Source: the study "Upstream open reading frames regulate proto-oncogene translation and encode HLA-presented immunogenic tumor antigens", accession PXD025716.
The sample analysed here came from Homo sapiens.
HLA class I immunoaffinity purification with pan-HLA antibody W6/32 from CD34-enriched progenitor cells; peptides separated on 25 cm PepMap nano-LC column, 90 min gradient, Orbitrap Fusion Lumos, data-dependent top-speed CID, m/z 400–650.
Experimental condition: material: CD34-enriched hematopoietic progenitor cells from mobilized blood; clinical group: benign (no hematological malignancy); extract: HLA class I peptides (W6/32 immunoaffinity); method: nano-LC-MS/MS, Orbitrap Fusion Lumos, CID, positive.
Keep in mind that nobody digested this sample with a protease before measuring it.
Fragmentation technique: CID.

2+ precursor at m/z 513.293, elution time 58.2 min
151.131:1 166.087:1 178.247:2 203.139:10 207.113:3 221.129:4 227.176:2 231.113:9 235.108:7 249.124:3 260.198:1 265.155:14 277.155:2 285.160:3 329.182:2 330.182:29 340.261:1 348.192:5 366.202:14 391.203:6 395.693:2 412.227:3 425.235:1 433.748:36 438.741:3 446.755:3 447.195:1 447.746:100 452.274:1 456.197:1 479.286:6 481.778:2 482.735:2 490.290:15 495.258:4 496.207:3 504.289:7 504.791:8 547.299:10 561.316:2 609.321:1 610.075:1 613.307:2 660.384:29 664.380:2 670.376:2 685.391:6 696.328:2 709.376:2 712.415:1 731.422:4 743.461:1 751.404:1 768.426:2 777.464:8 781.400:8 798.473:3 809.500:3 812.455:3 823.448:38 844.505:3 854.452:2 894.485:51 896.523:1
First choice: GRIGYIYAL
ID confidence: 0.99
Calculated mass: 1024.5706 Da | Matched intensity: 59% | Backbone bonds with an ion: 5 of 8 | Protein match: Glutathione S-transferase LANCL1 (LANCL1, O43813) | Protein positions: 154-162 | Organism: Homo sapiens | Order not shown by the fragments: G1-R2, I3-Y5
Assignments: 203.139: y2, 207.113: int(YA-CO), 235.108: int(YA), 277.155: int(YI), 348.192: y3-H2O, 366.202: y3, 412.227: b7 2+, 438.741: b8-H2O 2+, 447.746: b8 2+, 479.286: y4, 504.289: parent-H2O 2+, 504.791: parent-H2O 2+ 13C, 547.299: b5, 660.384: b6, 812.455: y7, 823.448: b7, 894.485: b8